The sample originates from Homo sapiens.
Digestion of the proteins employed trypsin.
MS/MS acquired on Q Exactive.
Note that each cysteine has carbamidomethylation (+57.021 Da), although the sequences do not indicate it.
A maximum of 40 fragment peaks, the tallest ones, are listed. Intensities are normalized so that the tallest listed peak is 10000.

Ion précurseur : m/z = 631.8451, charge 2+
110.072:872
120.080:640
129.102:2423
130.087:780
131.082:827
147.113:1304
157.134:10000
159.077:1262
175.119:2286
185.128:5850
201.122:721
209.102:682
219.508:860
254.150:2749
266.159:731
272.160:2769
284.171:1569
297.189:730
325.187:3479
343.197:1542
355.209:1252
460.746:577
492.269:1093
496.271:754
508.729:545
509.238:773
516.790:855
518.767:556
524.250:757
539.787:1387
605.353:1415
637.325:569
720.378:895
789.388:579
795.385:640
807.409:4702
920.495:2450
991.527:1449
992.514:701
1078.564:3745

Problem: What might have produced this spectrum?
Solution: ALSALSDLHAHK
Certainty: confident, 99%
Alternatives: none

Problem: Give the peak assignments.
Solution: a2 = 157.134 | b2 = 185.128 | y7 = 807.409 | y10 = 1078.564 | b4-H2O = 325.187 | b3 = 272.160 | b3-H2O = 254.150 | y8 = 920.495 | y1-H2O = 129.102 | y2 = 284.171 | b4 = 343.197 | y9 = 991.527 | y5 = 605.353 | y10++ = 539.787 | y1 = 147.113 | internal SA = 159.077 | y3 = 355.209 | y4 = 492.269 | y6 = 720.378 | imm H = 110.072 | internal SA-CO = 131.082 | y1-NH3 = 130.087 | y9++ = 496.271 | y2-H2O = 266.159 | internal LS = 201.122 | internal HA = 209.102 | y8++ = 460.746

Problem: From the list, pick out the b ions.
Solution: b2, b3 and b4.